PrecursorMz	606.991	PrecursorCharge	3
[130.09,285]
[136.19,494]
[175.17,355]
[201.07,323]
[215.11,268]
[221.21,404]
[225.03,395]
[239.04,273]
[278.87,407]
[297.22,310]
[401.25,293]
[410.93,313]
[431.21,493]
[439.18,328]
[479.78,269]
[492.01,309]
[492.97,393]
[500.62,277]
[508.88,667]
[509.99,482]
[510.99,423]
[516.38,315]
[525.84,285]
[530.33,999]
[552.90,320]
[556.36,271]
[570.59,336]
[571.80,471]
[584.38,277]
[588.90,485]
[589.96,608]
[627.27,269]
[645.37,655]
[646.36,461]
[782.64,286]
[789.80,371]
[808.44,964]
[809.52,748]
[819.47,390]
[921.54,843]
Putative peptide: IGGSLQDQVIYDVGNLK, probability 0.90
Monoisotopic mass: 1817.9523 Da
Neutral mass: 1817.951 Da
Peak annotations: 431.21 y(4); 530.33 y(5); 645.37 y(6); 808.44 y(7); 921.54 y(8); 215.11 b(5)^2+; 556.36 b(6); 130.09 y(1)-NH3; 627.27 y(6)-H2O; 136.19 Imm-Y

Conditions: The specimen is from Arabidopsis thaliana. Proteolytic enzyme: trypsin. Which instrument? Orbitrap Fusion. Fragment tolerance: 0.5 m/z.